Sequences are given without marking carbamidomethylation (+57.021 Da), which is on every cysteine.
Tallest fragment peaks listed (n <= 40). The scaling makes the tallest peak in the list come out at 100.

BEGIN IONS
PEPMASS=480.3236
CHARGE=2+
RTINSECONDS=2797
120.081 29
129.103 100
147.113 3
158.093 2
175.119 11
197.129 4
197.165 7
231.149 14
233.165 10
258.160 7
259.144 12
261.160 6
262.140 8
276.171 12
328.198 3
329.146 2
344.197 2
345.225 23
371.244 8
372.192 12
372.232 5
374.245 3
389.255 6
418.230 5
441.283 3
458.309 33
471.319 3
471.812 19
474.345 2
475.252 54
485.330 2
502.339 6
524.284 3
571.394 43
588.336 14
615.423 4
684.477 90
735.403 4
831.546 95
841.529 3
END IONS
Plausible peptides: {"KFLLLGLR": "99%"}
Chemical formula: C47H82N12O9
Matched intensity: 65%
Bonds covered: 6 of 7
Protein match: Cerebral cavernous malformations 2 protein (CCM2, Q9BSQ5)
Location: 347-354
Neutral mass: 958.633 Da
Order not fixed by the main ion series: G6-L7
Assignments: 120.081 is immonium F, 158.093 is y1-NH3, 175.119 is y1, 233.165 is int(FL-CO), 258.160 is b2-H2O, 259.144 is b2-NH3, 261.160 is int(FL), 276.171 is b2, 328.198 is y3-NH3, 345.225 is y3, 371.244 is b3-H2O, 372.232 is b3-NH3, 374.245 is int(FLL), 389.255 is b3, 441.283 is y4-NH3, 458.309 is y4, 471.319 is prec-H2O 2+, 471.812 is prec-NH3 2+, 474.345 is a4, 502.339 is b4, 571.394 is y5, 615.423 is b5, 684.477 is y6, 831.546 is y7

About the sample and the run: Biological source: Homo sapiens. The protease used was trypsin. Precursors were fragmented using HCD.